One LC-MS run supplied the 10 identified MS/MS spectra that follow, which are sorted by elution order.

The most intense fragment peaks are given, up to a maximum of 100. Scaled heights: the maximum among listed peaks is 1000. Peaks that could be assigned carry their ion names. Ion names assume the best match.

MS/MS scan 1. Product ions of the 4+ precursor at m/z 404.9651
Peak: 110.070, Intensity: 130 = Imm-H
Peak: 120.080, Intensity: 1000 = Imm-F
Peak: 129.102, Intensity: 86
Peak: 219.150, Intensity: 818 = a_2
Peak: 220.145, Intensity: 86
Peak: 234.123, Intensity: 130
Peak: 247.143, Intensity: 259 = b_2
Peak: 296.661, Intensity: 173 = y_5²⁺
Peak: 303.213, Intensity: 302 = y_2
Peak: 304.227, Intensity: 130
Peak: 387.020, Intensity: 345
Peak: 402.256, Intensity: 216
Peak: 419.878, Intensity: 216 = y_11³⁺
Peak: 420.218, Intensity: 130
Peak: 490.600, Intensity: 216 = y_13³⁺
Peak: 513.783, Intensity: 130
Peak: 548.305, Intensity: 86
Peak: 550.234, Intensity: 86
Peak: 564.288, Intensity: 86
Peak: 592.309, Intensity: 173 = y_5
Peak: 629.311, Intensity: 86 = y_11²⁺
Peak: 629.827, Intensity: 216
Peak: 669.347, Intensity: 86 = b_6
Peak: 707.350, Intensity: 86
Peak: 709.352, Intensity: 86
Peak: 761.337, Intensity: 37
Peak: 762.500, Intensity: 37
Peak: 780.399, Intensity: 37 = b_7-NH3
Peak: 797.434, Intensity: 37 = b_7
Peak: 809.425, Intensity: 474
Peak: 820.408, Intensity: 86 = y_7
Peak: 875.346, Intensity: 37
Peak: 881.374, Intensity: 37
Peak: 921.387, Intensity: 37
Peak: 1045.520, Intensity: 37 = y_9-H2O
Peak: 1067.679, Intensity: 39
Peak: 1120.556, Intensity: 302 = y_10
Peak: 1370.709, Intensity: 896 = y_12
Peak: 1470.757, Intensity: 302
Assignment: FVIHGDKIDSSDKR (0.99)

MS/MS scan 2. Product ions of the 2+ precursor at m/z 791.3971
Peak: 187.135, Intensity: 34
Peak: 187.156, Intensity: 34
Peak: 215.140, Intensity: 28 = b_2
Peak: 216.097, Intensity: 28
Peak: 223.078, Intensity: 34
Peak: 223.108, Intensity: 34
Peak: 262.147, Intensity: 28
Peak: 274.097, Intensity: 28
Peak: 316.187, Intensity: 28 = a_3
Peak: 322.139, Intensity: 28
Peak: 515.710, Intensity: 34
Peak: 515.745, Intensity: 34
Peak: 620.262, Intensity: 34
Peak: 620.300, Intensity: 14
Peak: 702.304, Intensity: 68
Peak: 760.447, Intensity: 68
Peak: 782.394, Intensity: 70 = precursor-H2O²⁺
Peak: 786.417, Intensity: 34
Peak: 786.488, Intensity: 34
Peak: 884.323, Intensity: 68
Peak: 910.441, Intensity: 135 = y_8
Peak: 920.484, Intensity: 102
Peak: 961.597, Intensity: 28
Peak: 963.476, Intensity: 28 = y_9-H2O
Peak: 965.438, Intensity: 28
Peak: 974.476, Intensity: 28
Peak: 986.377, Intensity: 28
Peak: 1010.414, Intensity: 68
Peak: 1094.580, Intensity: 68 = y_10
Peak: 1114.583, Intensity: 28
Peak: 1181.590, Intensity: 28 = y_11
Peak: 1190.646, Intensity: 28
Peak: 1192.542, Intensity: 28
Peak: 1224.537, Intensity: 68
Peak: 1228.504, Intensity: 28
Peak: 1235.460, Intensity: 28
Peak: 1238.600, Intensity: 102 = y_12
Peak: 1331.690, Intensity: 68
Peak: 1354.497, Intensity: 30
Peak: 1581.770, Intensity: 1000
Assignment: TLEGSLAGEHQTPNK (0.90)

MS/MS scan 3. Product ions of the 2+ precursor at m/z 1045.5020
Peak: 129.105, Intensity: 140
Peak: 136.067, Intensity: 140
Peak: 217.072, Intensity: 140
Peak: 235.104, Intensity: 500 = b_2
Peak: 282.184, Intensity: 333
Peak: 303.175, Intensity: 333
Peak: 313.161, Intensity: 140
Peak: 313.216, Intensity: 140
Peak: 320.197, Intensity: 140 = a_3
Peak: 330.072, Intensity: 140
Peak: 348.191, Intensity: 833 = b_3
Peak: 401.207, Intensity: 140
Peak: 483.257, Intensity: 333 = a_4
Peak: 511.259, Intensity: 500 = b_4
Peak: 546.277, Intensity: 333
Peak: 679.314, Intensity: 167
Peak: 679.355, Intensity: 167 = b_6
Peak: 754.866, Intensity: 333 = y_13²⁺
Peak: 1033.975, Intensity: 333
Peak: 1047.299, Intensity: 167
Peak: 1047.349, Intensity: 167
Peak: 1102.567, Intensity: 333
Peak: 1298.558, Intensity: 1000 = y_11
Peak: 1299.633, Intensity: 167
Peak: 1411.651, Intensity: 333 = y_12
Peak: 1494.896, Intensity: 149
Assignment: YALYAPLPEGC[Carbamidomethyl]TVEYSTR (0.90)

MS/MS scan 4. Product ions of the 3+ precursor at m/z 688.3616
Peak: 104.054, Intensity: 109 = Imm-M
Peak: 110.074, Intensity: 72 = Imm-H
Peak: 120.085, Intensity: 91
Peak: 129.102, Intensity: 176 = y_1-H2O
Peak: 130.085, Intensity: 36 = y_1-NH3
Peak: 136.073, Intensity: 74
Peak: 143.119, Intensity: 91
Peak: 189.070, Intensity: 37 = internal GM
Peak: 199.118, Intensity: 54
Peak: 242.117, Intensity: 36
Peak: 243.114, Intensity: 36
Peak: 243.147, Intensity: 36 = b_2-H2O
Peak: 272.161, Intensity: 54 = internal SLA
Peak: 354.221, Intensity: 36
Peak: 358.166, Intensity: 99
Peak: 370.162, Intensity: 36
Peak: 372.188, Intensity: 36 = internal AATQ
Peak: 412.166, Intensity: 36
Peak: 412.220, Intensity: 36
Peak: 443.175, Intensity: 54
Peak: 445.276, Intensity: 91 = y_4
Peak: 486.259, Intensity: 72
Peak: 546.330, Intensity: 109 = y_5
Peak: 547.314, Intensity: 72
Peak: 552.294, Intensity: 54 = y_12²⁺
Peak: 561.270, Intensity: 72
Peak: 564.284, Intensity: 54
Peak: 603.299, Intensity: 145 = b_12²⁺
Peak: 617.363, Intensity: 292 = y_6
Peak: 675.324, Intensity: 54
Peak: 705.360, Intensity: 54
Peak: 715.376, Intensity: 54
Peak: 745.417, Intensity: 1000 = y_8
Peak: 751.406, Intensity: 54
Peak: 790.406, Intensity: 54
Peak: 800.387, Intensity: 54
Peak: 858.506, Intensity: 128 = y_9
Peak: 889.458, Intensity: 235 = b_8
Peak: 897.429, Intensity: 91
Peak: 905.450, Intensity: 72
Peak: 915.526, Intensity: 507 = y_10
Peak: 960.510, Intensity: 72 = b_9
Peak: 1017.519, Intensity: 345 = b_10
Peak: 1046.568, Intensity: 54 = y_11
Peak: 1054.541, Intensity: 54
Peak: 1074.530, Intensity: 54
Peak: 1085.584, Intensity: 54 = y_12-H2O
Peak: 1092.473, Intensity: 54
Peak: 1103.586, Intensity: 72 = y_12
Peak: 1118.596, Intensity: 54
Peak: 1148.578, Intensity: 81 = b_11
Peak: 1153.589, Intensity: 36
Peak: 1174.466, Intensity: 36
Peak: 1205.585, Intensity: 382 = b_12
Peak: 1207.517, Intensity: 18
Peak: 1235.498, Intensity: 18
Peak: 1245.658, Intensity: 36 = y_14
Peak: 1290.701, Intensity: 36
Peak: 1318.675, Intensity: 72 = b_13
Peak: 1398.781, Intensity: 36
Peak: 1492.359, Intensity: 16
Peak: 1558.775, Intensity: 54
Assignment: IFHYGSLAAGMGLGAATQGLK (0.99)

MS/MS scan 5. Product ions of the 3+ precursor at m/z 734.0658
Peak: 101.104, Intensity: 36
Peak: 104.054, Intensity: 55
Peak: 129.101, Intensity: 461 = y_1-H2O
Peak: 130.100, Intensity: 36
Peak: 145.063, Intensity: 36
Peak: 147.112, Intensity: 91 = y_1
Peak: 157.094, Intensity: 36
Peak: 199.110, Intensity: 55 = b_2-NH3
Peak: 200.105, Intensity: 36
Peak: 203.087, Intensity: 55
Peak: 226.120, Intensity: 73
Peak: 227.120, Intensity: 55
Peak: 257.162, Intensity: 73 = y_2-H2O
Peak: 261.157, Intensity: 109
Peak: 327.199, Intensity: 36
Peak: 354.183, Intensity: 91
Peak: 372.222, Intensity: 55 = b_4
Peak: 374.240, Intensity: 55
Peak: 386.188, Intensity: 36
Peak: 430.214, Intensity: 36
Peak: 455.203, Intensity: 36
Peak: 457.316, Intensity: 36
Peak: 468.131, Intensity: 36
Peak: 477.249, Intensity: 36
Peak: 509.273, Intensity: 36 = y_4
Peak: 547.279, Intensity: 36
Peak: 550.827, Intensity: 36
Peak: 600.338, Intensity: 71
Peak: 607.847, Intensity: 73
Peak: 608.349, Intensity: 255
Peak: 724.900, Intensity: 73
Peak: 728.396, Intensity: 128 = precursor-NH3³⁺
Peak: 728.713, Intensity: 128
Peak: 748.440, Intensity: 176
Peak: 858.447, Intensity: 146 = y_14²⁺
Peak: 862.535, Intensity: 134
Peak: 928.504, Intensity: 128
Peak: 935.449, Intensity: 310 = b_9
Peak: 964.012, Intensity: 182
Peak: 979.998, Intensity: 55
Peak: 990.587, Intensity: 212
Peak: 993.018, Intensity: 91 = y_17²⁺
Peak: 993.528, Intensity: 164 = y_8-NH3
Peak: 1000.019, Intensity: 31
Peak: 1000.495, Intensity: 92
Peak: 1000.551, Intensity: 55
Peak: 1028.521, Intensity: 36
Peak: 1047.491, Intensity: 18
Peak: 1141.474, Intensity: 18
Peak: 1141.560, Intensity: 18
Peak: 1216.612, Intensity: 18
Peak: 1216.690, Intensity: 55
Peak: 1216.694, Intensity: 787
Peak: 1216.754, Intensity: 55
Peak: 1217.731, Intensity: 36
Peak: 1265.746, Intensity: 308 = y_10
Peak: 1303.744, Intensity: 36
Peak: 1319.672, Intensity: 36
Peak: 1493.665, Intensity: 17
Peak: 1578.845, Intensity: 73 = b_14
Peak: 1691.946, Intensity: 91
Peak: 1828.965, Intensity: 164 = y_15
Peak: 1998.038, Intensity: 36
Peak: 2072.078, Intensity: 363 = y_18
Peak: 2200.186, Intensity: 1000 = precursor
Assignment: KSGVIYGDDVRQLFLYAQK (0.90)

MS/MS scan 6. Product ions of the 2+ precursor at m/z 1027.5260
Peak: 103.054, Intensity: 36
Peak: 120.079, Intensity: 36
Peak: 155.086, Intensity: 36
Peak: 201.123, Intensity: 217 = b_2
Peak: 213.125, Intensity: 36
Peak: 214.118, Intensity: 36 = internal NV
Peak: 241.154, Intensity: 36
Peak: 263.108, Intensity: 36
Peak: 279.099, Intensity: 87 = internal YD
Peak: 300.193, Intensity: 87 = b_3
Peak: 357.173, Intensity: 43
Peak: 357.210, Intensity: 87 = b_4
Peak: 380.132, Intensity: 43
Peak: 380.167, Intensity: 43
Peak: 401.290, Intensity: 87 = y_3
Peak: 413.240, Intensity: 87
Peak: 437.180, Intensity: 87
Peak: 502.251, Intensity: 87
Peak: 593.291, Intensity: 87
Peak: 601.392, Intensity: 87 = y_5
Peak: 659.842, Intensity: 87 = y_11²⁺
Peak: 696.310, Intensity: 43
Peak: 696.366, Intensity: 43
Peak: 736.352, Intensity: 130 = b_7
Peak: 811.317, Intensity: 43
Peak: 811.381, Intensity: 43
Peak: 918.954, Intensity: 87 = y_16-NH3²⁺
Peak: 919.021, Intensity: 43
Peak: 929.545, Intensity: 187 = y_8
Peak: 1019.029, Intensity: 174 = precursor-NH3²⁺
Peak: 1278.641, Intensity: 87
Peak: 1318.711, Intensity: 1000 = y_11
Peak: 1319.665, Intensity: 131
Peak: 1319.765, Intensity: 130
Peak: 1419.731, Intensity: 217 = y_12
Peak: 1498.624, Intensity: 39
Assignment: SIVGYDTPYENVDTVLIR (0.90)

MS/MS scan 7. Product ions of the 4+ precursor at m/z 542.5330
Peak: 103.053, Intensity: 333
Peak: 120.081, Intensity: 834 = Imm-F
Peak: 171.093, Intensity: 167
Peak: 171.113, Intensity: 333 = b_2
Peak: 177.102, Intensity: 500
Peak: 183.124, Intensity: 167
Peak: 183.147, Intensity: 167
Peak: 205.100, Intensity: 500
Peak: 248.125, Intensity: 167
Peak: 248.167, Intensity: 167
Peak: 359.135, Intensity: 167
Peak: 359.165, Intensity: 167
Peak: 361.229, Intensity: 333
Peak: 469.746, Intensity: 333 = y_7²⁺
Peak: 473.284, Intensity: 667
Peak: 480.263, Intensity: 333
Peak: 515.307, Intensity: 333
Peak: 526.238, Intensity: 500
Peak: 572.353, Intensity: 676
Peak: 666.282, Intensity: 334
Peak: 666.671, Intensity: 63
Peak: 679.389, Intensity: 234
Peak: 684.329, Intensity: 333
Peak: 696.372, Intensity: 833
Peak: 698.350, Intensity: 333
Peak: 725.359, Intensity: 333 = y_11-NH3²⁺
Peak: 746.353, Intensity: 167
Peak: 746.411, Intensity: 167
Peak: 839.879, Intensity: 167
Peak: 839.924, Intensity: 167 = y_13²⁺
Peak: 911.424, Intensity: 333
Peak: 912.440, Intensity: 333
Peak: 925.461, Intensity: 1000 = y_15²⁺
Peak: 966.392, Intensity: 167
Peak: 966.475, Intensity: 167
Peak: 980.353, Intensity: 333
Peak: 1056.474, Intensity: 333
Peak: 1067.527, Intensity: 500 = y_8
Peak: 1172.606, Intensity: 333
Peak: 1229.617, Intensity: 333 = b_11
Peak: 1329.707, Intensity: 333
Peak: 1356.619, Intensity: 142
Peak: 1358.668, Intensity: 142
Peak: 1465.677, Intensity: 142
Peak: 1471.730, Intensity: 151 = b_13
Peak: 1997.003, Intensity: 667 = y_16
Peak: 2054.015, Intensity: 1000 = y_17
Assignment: LGFGNVIHYVELEEEYKK (0.90)

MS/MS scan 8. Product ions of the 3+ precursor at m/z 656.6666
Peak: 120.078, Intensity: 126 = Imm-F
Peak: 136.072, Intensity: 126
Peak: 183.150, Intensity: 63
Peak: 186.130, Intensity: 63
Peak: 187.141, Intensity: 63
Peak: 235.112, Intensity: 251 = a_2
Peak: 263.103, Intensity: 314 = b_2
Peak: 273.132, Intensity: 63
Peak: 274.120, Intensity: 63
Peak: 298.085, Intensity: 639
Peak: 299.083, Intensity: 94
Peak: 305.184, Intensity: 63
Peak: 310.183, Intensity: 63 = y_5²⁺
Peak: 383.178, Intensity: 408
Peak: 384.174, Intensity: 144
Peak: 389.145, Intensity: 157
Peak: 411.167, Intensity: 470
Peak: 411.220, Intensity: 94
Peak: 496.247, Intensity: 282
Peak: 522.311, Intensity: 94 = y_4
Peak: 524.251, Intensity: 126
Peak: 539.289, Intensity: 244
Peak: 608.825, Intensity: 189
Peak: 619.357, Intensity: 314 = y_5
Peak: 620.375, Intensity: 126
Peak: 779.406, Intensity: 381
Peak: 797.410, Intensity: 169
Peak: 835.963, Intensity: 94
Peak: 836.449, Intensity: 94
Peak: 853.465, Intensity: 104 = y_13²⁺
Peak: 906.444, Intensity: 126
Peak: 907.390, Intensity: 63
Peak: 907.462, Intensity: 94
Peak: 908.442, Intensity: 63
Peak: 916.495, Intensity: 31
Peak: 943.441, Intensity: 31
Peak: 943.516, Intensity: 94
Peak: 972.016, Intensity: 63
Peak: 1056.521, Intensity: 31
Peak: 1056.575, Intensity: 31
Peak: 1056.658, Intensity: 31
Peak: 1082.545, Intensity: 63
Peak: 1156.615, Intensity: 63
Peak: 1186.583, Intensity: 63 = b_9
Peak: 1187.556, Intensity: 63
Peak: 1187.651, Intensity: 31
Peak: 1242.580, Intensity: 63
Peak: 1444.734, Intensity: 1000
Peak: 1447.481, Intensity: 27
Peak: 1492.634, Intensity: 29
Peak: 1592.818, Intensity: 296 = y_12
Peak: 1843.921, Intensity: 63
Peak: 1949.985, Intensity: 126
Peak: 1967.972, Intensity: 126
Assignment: DFLYEFKDKYPFLSR (0.90)

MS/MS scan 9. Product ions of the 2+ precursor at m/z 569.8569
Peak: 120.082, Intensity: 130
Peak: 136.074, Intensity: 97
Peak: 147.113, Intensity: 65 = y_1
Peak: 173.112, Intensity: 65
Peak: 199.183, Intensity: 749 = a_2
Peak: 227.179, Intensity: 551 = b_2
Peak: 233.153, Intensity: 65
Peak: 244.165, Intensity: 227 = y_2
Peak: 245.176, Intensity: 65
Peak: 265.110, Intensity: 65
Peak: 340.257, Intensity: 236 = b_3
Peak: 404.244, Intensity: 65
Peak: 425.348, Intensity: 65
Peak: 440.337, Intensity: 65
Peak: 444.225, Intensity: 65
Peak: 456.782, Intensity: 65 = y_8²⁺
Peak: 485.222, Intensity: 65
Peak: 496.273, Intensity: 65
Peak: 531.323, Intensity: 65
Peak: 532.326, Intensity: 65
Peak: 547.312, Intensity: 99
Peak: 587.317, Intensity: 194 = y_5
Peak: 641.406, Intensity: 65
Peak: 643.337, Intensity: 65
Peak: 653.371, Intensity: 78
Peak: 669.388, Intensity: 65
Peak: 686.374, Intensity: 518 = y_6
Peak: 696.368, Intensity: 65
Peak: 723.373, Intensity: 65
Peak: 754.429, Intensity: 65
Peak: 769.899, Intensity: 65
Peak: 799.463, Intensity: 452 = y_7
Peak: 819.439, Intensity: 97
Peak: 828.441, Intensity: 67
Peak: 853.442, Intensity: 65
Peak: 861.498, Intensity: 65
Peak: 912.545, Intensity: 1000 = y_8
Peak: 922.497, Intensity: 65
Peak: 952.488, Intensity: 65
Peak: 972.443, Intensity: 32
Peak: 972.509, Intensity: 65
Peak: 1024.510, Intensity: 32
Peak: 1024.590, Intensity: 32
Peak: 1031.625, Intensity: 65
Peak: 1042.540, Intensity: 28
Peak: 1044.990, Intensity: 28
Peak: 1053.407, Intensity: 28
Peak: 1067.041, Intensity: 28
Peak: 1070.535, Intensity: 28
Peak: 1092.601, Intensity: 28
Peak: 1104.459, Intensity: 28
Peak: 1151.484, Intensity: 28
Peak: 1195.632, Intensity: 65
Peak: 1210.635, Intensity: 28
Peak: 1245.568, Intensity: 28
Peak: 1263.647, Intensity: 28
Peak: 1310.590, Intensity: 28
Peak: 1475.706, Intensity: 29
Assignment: LILLVDDLPK (0.98)

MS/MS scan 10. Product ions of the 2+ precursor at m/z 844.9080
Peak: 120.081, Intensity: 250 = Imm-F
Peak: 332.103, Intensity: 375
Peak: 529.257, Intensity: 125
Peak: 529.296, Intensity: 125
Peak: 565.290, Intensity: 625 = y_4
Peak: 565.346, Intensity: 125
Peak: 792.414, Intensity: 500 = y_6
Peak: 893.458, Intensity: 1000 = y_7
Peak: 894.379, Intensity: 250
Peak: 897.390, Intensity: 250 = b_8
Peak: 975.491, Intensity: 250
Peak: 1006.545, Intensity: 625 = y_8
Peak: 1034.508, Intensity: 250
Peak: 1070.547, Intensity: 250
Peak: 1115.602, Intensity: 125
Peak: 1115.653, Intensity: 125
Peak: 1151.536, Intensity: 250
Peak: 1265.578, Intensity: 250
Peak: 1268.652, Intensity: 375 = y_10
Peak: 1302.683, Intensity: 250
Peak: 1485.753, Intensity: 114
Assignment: GFSEDFLTQVGFWR (0.90)

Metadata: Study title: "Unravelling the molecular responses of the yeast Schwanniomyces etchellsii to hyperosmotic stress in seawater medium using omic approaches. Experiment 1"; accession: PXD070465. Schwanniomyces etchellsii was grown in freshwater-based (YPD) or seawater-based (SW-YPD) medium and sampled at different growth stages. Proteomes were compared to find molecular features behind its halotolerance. Sample details: organism: Schwanniomyces etchellsii; strain: CECT 11406; material: yeast cells. Enzymatic digestion was performed using trypsin. Instrument of acquisition: TripleTOF 6600+.